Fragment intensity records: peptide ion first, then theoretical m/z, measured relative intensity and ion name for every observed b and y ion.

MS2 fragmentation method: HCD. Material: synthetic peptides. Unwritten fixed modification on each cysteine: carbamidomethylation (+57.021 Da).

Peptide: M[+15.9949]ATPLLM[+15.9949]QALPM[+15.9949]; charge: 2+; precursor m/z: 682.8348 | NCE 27
166.053 13 y1
219.080 6 b2
263.106 100 y2
320.127 4 b3
376.190 5 y3
643.348 4 b6
790.384 3 b7
918.442 2 b8
989.479 10 b9
1045.542 2 y9
1102.563 15 b10

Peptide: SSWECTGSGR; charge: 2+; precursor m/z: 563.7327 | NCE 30
175.071 8 b2
175.119 8 y1
319.172 5 y3
361.151 5 b3
376.194 22 y4
476.701 21 y8 2+
477.242 33 y5
490.193 6 b4
637.272 100 y6
766.315 96 y7
952.394 31 y8

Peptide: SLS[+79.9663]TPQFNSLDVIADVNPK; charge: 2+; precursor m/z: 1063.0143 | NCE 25
201.123 3 b2
244.166 14 y2
358.208 11 y3
457.277 6 y4
469.169 2 b4
572.304 9 y5
643.341 16 y6
756.425 12 y7
828.933 100 y15 2+
855.493 6 y8
879.457 16 y16 2+
970.520 14 y9
1083.604 4 y10
1170.636 15 y11
1284.679 13 y12
1431.748 9 y13
1559.806 3 y14
1656.859 11 y15

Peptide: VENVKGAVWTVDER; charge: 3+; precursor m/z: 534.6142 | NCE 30
175.119 11 y1
229.118 39 b2
259.632 3 y4 2+
304.162 66 y2
310.156 3 y5 2+
314.177 2 b6 2+
349.695 2 b7 2+
403.196 8 y6 2+
419.188 34 y3
492.269 2 b9 2+
518.257 50 y4
570.325 9 b5
580.807 2 y10 2+
619.305 100 y5
630.341 1 y11 2+
687.362 11 y12 2+
698.383 23 b7
714.362 1 b13 2+
797.452 28 b8
805.384 60 y6
904.452 6 y7
975.489 3 y8
983.531 4 b9
1032.511 17 y9
1084.579 1 b10